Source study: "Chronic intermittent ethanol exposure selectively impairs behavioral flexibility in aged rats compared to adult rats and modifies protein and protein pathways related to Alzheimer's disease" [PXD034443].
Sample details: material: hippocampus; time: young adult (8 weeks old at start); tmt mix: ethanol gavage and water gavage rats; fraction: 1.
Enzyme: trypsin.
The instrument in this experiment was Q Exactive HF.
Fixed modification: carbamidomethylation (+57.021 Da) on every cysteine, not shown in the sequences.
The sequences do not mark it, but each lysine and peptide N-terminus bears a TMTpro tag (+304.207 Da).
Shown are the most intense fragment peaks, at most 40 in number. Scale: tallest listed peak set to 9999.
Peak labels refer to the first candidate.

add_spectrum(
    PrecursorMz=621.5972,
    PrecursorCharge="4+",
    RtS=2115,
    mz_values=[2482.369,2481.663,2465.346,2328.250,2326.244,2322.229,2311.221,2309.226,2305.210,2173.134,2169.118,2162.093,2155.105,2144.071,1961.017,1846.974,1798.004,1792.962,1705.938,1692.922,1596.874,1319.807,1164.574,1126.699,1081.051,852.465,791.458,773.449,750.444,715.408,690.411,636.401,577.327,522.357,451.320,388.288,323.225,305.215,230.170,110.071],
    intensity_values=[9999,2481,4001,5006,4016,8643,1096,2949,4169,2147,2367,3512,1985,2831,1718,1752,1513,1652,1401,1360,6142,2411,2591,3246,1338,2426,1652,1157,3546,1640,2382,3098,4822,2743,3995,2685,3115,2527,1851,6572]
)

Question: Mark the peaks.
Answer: 451.320 y1 +K; 522.357 y2 +A; 636.401 y3 +N; 750.444 y4 +N; 1319.807 y6 +KH; 1692.922 y9 +EED; 577.327 b3 +TGN; 690.411 b4 +L; 791.458 b5 +T; 1164.574 b8 +EED; 1596.874 b9 +K; 773.449 b5-H2O; 110.071 imm(H); 305.215 whole tag

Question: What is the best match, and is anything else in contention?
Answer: TGNLTEEDKHNNAK, probability 99%

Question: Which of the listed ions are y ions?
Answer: y1, y2, y3, y4, y6 and y9.

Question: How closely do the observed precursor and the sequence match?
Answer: Calculation gives m/z 621.5972, hence an error of 0.0 ppm.

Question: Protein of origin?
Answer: Plastin-3 (Pls3, Q63598), residues 574 to 587.